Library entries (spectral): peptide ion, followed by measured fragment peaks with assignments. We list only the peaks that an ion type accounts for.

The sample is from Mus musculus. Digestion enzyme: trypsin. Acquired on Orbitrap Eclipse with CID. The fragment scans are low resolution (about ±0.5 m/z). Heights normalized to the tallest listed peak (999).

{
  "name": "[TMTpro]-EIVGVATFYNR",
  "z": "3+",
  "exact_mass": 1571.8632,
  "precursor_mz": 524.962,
  "ms2": {"437.48": [999, "b6(2+)"],"552.51": [918, "b8-18(2+)"],"401.80": [907, "b5(2+)"],"700.39": [695, "y5"],"488.00": [694, "b7(2+)"],"452.29": [628, "y3"],"703.43": [587, "b4"],"599.52": [504, "y4"],"646.55": [387, "b3"],"771.48": [357, "y6"],"547.49": [356, "b2"],"802.49": [269, "b5"],"377.30": [245, "y6-18(2+)"],"479.01": [203, "b7-18(2+)"],"561.35": [182, "b8(2+) or y10-18(2+)"],"704.28": [182, "b4 iso1"],"426.94": [175, "y7-18(2+)"],"518.98": [147, "p-18(3+)"],"701.45": [132, "y5 iso1"],"464.58": [114, "y8(2+)"],"642.93": [110, "b9(2+)"],"386.25": [105, "y6(2+)"],"350.75": [95, "y5(2+)"],"453.29": [91, "y3 iso1"],"289.19": [74, "y2"],"873.54": [66, "b6"],"435.89": [45, "y7(2+)"],"927.62": [42, "y8"]}
}
Conf.: very strong, 99%